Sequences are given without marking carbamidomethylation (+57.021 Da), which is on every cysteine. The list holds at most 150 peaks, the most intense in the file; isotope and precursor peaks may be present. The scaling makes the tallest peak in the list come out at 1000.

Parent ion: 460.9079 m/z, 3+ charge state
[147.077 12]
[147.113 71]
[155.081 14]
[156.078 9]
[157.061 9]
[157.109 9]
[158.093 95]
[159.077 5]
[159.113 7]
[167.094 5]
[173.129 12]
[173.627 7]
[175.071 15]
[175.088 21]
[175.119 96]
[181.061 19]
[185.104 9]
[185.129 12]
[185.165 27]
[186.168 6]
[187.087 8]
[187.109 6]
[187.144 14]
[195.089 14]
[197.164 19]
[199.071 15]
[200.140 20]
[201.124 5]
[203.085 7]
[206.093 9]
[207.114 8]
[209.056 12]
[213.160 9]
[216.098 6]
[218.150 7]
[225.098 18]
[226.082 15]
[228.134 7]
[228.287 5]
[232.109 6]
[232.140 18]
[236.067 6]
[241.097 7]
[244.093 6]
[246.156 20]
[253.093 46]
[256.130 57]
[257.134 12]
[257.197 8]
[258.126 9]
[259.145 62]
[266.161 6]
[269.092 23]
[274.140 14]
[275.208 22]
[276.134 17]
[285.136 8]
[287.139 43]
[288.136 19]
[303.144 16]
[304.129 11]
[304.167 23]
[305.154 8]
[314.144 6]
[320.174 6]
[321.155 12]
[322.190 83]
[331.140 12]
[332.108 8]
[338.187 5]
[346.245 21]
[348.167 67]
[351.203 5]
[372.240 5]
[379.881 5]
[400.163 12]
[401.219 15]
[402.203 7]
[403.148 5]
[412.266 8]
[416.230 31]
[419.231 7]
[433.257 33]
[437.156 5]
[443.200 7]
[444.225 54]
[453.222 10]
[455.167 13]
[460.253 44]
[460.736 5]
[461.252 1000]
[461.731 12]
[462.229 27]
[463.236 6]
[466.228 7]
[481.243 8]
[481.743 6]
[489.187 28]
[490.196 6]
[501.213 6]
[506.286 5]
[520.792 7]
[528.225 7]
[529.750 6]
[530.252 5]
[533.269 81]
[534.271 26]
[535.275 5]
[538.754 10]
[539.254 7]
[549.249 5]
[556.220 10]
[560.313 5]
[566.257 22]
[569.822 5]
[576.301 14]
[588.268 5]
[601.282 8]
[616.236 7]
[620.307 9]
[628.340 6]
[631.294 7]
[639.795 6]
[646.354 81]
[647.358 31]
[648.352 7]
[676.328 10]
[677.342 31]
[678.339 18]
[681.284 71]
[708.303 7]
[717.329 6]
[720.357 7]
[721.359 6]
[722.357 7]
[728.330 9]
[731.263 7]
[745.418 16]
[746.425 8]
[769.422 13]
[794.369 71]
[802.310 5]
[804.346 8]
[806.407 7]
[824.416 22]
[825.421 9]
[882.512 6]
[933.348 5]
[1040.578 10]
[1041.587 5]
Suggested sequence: ENPGTLDELHKK
Match probability: 0.90
PTMs: none
Mass error: -1.9 ppm
Bond coverage: 7 of 11
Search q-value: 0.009
Order not fixed by the main ion series: E1-N2, G4-T5, D7-L9
Peaks accounted for:
mz,ion
147.11,y1
216.10,a2
226.08,b2-H2O
244.09,b2
257.20,y2-H2O
275.21,y2
379.88,y10 3+
412.27,y3
520.79,y9 2+
560.31,y10-H2O 2+
769.42,y6
882.51,y7
1040.58,y9
1041.59,y9 isotope

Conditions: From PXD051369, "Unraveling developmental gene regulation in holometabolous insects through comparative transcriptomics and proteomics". Taxon: Bombyx mori. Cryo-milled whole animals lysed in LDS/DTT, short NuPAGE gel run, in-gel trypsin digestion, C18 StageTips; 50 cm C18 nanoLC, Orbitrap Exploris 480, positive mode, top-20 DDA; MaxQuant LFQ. Sample conditions: material: whole animal; time: egg, freshly laid (white); stage: egg. Protease: trypsin. The instrument in this experiment was Orbitrap Exploris 480; ions were fragmented by HCD.